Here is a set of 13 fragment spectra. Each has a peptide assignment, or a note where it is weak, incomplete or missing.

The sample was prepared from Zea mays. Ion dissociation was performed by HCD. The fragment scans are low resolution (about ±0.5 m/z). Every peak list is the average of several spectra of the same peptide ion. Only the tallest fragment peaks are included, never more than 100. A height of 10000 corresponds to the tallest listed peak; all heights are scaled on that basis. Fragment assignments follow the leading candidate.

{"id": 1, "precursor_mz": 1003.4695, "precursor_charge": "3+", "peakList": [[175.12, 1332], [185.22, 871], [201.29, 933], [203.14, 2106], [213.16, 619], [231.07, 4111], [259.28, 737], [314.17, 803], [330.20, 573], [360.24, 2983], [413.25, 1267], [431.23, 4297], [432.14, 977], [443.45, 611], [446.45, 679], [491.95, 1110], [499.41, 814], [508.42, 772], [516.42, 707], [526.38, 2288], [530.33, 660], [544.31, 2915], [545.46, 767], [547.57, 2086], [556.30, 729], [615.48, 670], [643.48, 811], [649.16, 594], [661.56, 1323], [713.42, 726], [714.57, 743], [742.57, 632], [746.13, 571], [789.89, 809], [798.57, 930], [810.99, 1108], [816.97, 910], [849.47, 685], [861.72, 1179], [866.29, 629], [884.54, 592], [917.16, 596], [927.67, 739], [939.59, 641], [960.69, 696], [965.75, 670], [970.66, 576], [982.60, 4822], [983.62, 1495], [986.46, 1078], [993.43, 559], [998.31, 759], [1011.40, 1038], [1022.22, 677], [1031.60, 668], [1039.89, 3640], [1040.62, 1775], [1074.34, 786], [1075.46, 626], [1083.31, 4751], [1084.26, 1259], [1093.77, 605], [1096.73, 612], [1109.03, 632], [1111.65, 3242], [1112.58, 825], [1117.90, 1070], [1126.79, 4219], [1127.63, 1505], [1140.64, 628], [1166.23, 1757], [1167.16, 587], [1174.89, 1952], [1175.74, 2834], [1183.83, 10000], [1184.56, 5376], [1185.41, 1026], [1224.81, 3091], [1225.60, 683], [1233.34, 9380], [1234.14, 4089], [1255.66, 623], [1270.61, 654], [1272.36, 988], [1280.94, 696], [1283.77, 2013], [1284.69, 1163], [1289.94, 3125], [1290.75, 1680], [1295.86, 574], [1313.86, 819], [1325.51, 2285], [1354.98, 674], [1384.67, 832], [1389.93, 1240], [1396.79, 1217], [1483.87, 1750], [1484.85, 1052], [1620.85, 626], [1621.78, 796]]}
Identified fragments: y1 = 175.12; a2 = 203.14; b2-18 = 213.16; b2 = 231.07; b3 = 360.24; b4-18 = 413.25; b4 = 431.23; b4 M+1 = 432.14; y8(2+) = 443.45; y4 = 446.45; y9(2+) = 491.95; b5-18 = 526.38; y5-17 = 530.33; b5 = 544.31; b5 M+1 = 545.46; y10(2+) = 556.30; b6 or y6-18 = 643.48; y6 = 661.56; y14(2+) = 742.57; y7 = 798.57; y15(2+) = 810.99; y16(2+) = 861.72; y9 = 982.60; y9 M+1 = 983.62; y19(2+) = 1011.40; y20(2+) = 1039.89; y21(2+) = 1083.31; y10 = 1111.65; y10 M+1 = 1112.58; y22(2+) = 1126.79; b23(2+) or y23-18(2+) = 1174.89; y23(2+) = 1183.83; y24(2+) = 1233.34; b13-17 = 1270.61; y12 = 1283.77; y12 M+1 = 1284.69; y25(2+) = 1289.94; y26(2+) or b26(2+) = 1325.51; y27(2+) = 1389.93; y13 = 1396.79; y14 = 1483.87; y14 M+1 = 1484.85; y15 = 1620.85
Best candidate: TEEALVNSSGGNQTHSLGDEPSHNTSLAR
Conf.: 99%
Formula: C121H194N40O50
Share of listed intensity explained: 61%
Stretches of unproven order: T1-E2, G11-Q13, G18-D19, N24-T25, S26-A28

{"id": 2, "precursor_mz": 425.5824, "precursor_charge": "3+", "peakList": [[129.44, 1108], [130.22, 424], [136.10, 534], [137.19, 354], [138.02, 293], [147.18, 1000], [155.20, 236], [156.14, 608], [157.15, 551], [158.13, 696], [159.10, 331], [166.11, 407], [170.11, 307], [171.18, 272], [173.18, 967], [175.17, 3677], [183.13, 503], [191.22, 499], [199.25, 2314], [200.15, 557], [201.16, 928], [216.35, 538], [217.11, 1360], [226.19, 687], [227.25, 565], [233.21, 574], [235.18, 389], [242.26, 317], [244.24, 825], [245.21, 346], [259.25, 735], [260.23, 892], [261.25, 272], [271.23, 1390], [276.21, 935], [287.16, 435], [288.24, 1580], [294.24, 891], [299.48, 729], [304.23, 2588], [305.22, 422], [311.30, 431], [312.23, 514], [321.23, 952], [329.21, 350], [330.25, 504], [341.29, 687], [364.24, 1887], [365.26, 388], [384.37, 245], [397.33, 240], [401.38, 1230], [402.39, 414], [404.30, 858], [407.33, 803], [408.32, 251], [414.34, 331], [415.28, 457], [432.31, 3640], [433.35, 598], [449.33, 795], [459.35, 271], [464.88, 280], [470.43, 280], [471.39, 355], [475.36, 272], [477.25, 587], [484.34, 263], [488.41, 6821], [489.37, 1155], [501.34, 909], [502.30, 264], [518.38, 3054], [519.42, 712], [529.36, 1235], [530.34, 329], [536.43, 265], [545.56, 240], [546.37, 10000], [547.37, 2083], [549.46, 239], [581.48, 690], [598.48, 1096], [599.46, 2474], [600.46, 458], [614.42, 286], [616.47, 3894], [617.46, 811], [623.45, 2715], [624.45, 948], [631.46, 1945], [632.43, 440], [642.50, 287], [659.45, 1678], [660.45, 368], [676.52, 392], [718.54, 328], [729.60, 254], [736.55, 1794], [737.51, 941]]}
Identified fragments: y1 = 175.17; y2-17 = 271.23; a2 = 276.21; y2 = 288.24; b2 = 304.23; b5-18(2+) = 321.23; y3 = 401.38; y3 M+1 = 402.39; a3 = 404.30; b3 = 432.31; b3 M+1 = 433.35; y4-18 = 470.43; y4 = 488.41; y4 M+1 = 489.37; a4 = 518.38; b4-17 = 529.36; b4-17 M+1 = 530.34; b4 = 546.37; b4 M+1 = 547.37; y5-18 = 598.48; y5-17 = 599.46; y5-17 M+1 = 600.46; y5 = 616.47; y5 M+1 = 617.46; b5 = 659.45; b5 M+1 = 660.45; y6 = 729.60
Best candidate: RFQNLQSLIR
Conf.: 99%
Formula: C56H95N19O15
Share of listed intensity explained: 54%
Stretches of unproven order: R1-F2

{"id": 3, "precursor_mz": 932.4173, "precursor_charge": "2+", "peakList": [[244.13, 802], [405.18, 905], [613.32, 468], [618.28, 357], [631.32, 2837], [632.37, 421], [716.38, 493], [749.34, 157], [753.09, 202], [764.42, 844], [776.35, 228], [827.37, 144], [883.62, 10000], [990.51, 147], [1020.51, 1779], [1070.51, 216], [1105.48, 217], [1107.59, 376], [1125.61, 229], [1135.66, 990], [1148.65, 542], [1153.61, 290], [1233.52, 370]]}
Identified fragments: b2 = 244.13; y4 = 405.18; y6-18 = 613.32; b6-98 = 618.28; y6 = 631.32; y6 M+1 = 632.37; b6 = 716.38; y7-18 = 776.35; b7-17 = 827.37; prec-98(2+) = 883.62; y9 = 1020.51; b9 = 1070.51; b10-98 = 1135.66; y10 = 1148.65; b10 = 1233.52
Best candidate: RSS[Phospho]FSAKPEYPENGSK
Conf.: 40%
Alternatives: RSSFS[Phospho]AKPEYPENGSK (25%); RS[Phospho]SFSAKPEYPENGSK (20%)
Too few site-determining ions to place the modification firmly.

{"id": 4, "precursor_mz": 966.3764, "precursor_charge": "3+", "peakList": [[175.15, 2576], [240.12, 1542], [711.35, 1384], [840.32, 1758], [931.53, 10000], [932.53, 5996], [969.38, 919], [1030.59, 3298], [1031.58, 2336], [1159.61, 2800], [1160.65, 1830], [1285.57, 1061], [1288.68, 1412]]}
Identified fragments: y1 = 175.15; b5 = 711.35; b6 = 840.32; y8 = 931.53; y8 M+1 = 932.53; b7 = 969.38; y9 = 1030.59; y9 M+1 = 1031.58; y10 = 1159.61; y10 M+1 = 1160.65; y11 = 1288.68
Best candidate: RS[Phospho]EEEEES[Phospho]SEEQEEVGQGYHTIR
Conf.: 45%
Alternatives: RS[Phospho]EEEEESS[Phospho]EEQEEVGQGYHTIR (45%)
Too few site-determining ions to place the modification firmly.

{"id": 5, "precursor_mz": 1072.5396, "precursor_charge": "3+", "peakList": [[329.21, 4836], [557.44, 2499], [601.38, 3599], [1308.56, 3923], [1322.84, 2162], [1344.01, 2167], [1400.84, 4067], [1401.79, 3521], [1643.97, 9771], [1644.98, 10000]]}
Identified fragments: b3 = 329.21; y5 = 557.44; b6 = 601.38; y24(2+) = 1308.56; y12 = 1322.84; y25(2+) = 1344.01; y26(2+) = 1400.84; y15 = 1643.97; y15 M+1 = 1644.98
Best candidate: SQLSNAAEQMQVTLAPHSFTAFDLALAEPK
Conf.: 60%

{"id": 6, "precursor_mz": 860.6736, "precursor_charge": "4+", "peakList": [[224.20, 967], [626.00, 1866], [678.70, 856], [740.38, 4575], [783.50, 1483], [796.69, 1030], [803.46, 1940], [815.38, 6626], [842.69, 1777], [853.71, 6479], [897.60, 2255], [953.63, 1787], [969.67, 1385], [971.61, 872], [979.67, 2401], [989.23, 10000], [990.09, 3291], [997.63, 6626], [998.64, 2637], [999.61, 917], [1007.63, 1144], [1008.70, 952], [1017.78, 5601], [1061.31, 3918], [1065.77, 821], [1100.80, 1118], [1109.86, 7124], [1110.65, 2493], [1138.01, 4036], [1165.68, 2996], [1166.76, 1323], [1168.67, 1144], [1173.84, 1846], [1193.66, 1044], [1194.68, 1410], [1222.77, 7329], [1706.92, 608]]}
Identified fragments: y19(3+) = 678.70; y21(3+) = 740.38; b7 = 783.50; y24(3+) = 815.38; y15(2+) = 853.71; a9 = 969.67; b20-18(2+) = 971.61; b9-18 = 979.67; y18(2+) = 989.23; b9 = 997.63; b9 M+1 = 998.64; y8 = 1007.63; y19(2+) = 1017.78; y20(2+) = 1061.31; y21-18(2+) = 1100.80; y21(2+) = 1109.86; y22(2+) = 1138.01; b11 = 1165.68; b11 M+1 = 1166.76; y23(2+) = 1173.84; y10 = 1193.66; a12 = 1194.68; b12 = 1222.77; a18 = 1706.92
Best candidate: TDVDRPVITPAGPSGPSSPQSEAGESNVFRQEK
Conf.: 90%
Formula: C145H231N43O54
Share of listed intensity explained: 80%
Stretches of unproven order: T1-V7, I8-T9, P16-S18, P19-A23, G24-E25, S26-K33

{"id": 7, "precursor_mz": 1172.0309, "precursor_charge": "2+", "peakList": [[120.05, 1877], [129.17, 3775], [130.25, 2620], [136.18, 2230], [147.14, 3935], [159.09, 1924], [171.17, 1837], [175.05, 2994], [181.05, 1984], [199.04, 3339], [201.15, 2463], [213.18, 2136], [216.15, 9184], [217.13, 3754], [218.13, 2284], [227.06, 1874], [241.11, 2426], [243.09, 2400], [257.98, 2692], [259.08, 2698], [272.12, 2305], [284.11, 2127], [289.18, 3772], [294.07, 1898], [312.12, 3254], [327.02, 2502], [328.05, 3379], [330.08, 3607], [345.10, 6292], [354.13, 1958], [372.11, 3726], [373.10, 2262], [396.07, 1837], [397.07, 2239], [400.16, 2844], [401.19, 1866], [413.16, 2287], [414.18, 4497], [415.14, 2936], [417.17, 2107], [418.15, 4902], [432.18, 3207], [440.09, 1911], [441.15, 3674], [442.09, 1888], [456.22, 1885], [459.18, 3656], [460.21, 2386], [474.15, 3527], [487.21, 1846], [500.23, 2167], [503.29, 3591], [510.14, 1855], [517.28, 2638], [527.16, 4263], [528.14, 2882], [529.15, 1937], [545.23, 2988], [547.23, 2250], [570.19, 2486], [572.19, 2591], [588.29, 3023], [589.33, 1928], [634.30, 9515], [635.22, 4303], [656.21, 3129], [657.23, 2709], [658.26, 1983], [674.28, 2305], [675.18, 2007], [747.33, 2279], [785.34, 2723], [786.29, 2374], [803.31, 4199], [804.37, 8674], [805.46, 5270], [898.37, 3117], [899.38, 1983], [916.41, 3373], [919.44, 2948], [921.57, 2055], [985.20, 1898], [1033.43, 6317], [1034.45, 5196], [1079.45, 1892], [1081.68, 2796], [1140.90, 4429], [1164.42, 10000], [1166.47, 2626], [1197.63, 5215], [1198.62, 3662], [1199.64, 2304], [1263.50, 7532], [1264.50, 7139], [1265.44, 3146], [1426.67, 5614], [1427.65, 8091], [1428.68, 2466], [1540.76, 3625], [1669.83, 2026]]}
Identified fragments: y1-18 = 129.17; imm(Y) = 136.18; y1 = 147.14; b2-17 = 199.04; y2-17 = 201.15; b2 = 216.15; y2 = 218.13; y3-17 = 272.12; y3 = 289.18; b3-18 = 327.02; b3-17 = 328.05; b3 = 345.10; y4-18 = 400.16; b4-18 = 414.18; y4 = 418.15; b4 = 432.18; a5 = 517.28; b5-18 = 527.16; b5 = 545.23; y5 = 547.23; y6 = 634.30; y6 M+1 = 635.22; b6-18 = 656.21; b6 = 674.28; y7 = 747.33; b7-18 = 785.34; b7 = 803.31; y8 = 804.37; y8 M+1 = 805.46; b8-18 = 898.37; b8 = 916.41; y9 = 919.44; y10 = 1034.45; b9 = 1079.45; y13 = 1427.65; y13 M+1 = 1428.68; y14 = 1540.76; y15 = 1669.83
Best candidate: SQESLEELYVMN[Deamidated]DGISEEAAK
Conf.: 99%
Formula: C98H155N23O41S
Share of listed intensity explained: 45%
Stretches of unproven order: S1-Q2, V10-M11

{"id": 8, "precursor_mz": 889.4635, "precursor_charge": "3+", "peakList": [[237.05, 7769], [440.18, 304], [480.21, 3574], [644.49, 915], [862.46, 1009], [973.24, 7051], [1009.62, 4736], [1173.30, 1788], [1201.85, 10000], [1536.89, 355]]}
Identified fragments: a2 = 237.05; y4 = 480.21; y12(2+) = 644.49; y8 = 862.46; y17(2+) = 973.24; y21(2+) = 1173.30; y22(2+) = 1201.85
Best candidate: TYGESLAQVLWMIGVRPVADTFGR
Conf.: 90%
Formula: C121H188N32O34S
Share of listed intensity explained: 86%
Stretches of unproven order: T1-Y2, E4-A7, Q8-M12, I13-R16, P17-D20, T21-R24

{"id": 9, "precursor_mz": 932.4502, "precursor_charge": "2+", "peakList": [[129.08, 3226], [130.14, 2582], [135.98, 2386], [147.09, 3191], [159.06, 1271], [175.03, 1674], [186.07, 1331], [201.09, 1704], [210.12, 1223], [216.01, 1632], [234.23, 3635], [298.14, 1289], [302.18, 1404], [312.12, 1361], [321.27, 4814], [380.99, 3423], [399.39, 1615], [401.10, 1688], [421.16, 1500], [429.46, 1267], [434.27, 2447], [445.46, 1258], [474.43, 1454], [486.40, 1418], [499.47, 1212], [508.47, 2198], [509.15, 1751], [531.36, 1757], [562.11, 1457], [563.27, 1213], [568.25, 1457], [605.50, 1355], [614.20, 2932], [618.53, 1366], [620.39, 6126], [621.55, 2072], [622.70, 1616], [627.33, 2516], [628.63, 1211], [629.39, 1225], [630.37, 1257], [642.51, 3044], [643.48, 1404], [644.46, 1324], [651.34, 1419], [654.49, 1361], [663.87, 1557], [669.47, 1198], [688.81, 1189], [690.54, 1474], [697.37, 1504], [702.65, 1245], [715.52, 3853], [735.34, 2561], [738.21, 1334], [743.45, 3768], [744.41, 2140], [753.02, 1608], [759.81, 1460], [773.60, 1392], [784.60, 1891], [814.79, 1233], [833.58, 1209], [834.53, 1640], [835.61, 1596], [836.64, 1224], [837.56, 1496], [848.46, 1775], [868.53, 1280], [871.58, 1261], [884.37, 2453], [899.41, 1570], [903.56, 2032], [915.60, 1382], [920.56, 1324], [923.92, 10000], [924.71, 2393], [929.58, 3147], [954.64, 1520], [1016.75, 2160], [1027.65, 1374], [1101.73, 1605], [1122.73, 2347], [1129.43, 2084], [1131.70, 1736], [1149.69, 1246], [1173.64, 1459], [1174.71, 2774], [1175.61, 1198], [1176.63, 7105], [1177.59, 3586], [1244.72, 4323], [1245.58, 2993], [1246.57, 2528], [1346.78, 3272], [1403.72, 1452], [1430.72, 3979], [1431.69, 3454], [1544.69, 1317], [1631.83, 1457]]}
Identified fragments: a1 or y1-18 = 129.08; y1 = 147.09; y2 = 234.23; y3 = 321.27; b3 = 399.39; y4 = 434.27; b4 = 486.40; y6 = 620.39; y6 M+1 = 621.55; y7 = 735.34; b6 = 743.45; b6 M+1 = 744.41; y8 = 848.46; prec-18(2+) = 923.92; b8 = 929.58; b11 = 1244.72; b11 M+1 = 1245.58; b13 = 1430.72; b13 M+1 = 1431.69
Best candidate: RIESQEGESLDGELSSK
Conf.: 99%
Formula: C75H126N22O33
Share of listed intensity explained: 32%
Stretches of unproven order: R1-E3, Q5-E6, G7-E8, G12-E13

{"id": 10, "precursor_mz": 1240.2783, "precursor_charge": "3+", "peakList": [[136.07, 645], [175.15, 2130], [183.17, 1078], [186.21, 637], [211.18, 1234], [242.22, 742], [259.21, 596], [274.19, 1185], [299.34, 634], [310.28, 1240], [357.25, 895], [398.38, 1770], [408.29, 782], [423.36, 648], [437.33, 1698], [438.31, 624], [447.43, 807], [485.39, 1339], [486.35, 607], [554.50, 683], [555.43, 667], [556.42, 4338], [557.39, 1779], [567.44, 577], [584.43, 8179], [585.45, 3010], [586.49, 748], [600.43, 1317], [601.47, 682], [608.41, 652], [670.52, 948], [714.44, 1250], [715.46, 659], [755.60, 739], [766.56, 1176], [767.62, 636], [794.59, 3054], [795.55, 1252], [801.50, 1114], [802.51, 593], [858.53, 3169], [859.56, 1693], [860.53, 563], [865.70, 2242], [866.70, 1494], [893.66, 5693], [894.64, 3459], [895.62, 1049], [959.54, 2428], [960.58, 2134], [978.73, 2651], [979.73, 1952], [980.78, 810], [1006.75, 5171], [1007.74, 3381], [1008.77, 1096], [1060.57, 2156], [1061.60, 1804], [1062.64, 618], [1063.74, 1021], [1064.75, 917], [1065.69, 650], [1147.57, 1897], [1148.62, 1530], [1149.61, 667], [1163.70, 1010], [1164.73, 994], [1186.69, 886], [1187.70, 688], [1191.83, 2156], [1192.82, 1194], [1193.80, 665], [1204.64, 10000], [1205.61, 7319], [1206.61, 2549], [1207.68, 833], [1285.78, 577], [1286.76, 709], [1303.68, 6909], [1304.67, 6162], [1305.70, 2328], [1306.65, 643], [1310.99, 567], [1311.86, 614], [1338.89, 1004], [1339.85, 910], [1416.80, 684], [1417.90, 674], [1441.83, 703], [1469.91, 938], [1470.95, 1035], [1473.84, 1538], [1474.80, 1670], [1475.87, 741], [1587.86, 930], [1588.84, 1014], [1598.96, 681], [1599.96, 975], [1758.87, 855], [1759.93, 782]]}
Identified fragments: imm(Y) = 136.07; y1 = 175.15; a2 = 242.22; y2 = 274.19; b3 = 398.38; y3 = 437.33; y3 M+1 = 438.31; b8(2+) = 447.43; b4 = 485.39; a5 = 556.42; b5-17 = 567.44; b5 = 584.43; b5 M+1 = 585.45; y4 = 600.43; y4 M+1 = 601.47; y5 = 714.44; y5 M+1 = 715.46; a7 = 766.56; b7 = 794.59; b7 M+1 = 795.55; y6 = 801.50; y6 M+1 = 802.51; y7 = 858.53; y7 M+1 = 859.56; b8 = 893.66; b8 M+1 = 894.64; y8 = 959.54; a9 or y19-18(2+) = 978.73; b9 = 1006.75; b9 M+1 = 1007.74; y9 = 1060.57; y9 M+1 = 1061.60; b10 = 1063.74; y10 = 1147.57; y10 M+1 = 1148.62; y11-18 = 1186.69; b11 = 1191.83; b11 M+1 = 1192.82; y11 = 1204.64; y11 M+1 = 1205.61; y12-18 = 1285.78; y12 = 1303.68; y12 M+1 = 1304.67; b12 = 1338.89; b12 M+1 = 1339.85; y13 = 1416.80; y13 M+1 = 1417.90; b13 = 1469.91; b13 M+1 = 1470.95; y14 = 1473.84; y14 M+1 = 1474.80; y15 = 1588.84; b14 = 1598.96
Best candidate: RIQSVPLVIGQFMEM[Oxidation]VDGNN[Deamidated]GIVGSTTGSNYYVR
Conf.: 70%
Alternatives: RIQSVPLVIGQ[Deamidated]FMEM[Oxidation]VDGNNGIVGSTTGSNYYVR (15%); RIQSVPLVIGQFMEM[Oxidation]VDGN[Deamidated]NGIVGSTTGSNYYVR (10%)
Too few site-determining ions to place the modification firmly.

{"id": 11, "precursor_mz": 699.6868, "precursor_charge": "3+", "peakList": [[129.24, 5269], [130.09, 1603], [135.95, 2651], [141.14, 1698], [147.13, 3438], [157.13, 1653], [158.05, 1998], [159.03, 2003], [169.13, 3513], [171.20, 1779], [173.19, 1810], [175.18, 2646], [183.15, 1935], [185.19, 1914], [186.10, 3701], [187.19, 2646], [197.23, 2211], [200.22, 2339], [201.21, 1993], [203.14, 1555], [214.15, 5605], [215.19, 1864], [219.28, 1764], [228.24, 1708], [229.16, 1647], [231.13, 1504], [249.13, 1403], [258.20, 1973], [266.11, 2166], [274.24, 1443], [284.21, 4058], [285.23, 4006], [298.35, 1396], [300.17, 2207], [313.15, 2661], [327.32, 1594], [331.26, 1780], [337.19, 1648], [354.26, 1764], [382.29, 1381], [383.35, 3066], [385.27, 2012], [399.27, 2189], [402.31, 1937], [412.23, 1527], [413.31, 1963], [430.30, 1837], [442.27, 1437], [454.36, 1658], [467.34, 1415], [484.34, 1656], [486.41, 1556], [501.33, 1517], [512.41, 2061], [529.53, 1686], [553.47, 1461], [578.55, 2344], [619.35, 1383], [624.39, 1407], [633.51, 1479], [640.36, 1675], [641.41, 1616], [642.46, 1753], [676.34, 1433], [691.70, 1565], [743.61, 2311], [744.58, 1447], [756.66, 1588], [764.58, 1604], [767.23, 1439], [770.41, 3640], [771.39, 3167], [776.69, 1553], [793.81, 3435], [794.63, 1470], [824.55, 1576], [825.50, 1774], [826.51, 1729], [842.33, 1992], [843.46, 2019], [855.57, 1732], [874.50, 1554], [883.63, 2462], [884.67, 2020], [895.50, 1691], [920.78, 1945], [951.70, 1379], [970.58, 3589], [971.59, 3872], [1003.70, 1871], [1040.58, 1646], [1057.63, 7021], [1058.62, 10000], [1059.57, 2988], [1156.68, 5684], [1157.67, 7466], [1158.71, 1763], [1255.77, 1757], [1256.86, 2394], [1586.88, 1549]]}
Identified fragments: y1-18 = 129.24; y1 = 147.13; a2 = 186.10; b2 = 214.15; y2 = 284.21; y3 = 383.35; b4 = 399.27; a5 = 484.34; y4 or b5 = 512.41; y9(2+) or y15(3+) = 529.53; y5-17 = 624.39; y5 = 641.41; y6 = 770.41; y15(2+) or b16(2+) = 793.81; y7 = 883.63; y8 = 970.58; b11 = 1040.58; y9 = 1057.63; y10 = 1156.68; y11 = 1255.77
Best candidate: VNANIGN[Deamidated]SAVVSSIEEEVHK
Conf.: 95%
Formula: C88H145N25O34
Share of listed intensity explained: 28%
Stretches of unproven order: V1-N2, A3-N4, I5-A9

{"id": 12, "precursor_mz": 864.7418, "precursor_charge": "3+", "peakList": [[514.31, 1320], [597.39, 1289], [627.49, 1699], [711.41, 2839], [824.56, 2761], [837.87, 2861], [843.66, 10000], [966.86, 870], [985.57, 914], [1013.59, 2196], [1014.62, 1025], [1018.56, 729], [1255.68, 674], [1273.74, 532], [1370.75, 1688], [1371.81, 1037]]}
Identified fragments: b5 = 514.31; y5 = 597.39; b6 = 627.49; y6 = 711.41; y7 = 824.56; a9 = 985.57; b9 = 1013.59; b9 M+1 = 1014.62; y9 = 1018.56; b11 = 1255.68; b12 = 1370.75; b12 M+1 = 1371.81
Best candidate: RSAAQLEQEIEDM[Oxidation]GGHLNAYTSR
Conf.: 90%
Formula: C106H170N34O40S
Share of listed intensity explained: 56%
Stretches of unproven order: R1-Q5, E7-E9, I10-E11, M13-G14, G15-H16, A19-R23

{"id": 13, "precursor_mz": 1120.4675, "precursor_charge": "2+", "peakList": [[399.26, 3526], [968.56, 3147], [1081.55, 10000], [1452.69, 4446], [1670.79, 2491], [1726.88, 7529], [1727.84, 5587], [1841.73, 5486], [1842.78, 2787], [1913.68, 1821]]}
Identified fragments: b4 = 399.26; y9 = 1081.55; y13 = 1452.69; y16 = 1726.88; y16 M+1 = 1727.84; y17 = 1841.73; y17 M+1 = 1842.78
Best candidate: VPMAN[Deamidated]GGC[Carbamidomethyl]NDAANSMAQNFNR
Conf.: 35%
Alternatives: VPMANGGC[Carbamidomethyl]N[Deamidated]DAANSMAQNFNR (10%); VPMANGGC[Carbamidomethyl]NDAANSMAQN[Deamidated]FNR (5%); VPMANGGC[Carbamidomethyl]NDAANSMAQNFN[Deamidated]R (5%)
Too few site-determining ions to place the modification firmly.